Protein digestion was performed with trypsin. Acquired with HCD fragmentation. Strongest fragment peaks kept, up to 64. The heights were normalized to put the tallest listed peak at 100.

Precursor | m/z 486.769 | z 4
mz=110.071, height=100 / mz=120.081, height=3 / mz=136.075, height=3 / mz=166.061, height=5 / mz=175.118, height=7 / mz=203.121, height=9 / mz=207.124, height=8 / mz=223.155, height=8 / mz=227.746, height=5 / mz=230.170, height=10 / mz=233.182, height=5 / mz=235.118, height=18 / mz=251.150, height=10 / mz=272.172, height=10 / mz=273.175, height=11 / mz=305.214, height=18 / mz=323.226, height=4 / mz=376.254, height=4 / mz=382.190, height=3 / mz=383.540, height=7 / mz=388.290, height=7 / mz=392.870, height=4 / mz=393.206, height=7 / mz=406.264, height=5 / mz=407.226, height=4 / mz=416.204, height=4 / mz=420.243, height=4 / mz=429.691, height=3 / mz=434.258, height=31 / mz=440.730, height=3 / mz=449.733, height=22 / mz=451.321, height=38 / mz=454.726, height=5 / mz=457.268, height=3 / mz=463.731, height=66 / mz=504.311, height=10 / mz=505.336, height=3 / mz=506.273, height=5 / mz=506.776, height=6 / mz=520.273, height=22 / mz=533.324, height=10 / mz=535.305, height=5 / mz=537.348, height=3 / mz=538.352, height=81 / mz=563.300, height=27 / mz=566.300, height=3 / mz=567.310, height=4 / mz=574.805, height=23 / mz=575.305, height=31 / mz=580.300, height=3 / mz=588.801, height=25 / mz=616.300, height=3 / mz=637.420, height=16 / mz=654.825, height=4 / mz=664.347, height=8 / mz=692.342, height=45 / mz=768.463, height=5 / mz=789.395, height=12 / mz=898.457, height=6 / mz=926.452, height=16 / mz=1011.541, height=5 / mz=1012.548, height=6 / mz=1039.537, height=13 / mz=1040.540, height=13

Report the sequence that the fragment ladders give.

The 4+ precursor at m/z 486.769 corresponds to a neutral mass of 1943.047 Da.

Take water plus a proton (19.018) as the start and read the y series from the C-terminus:
y1 451.321: +432.303 = K(+304.21)
y2 538.352: +87.031 = S
y3 637.420: +99.068 = V
y4 768.463: +131.043 = M
From the final y ion to the full peptide (MH+): 1175.59 = an unread stretch

In the b series, reading runs from the N-terminus and begins at a proton (1.007):
b1 434.258: +433.251 = E with the terminal +304.21
b2 563.300: +129.042 = E
b3 692.342: +129.042 = E
b4 789.395: +97.053 = P
b5 926.452: +137.057 = H
b6 1039.537: +113.085 = L/I

Between the cleavages of b 1039.537 and y 768.463, by the precursor mass: 137.06 = H

The peptide in the match is [TMTpro]-EEEPHLHMVSK[TMTpro], at 1943.043 Da by calculation. The ladders do not distinguish L from I.

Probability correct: 0.99
Explained peaks:
imm H	110.071
internal-PH-CO	207.124
internal-HL-CO	223.155
internal-PH	235.118
internal-HL	251.150
cleaved tag	305.214
internal-LHM	382.190
b7+++	392.870
a1	406.264
b1	434.258
y1	451.321
b5-H2O++	454.726
b5++	463.731
b6++	520.273
a2	535.305
y2	538.352
b2	563.300
b7++	588.801
internal-PHLHM	616.300
y3	637.420
a3	664.347
b3	692.342
y4	768.463
b4	789.395
a5	898.457
b5	926.452
a6	1011.541
a6 isotope	1012.548
b6	1039.537
b6 isotope	1040.540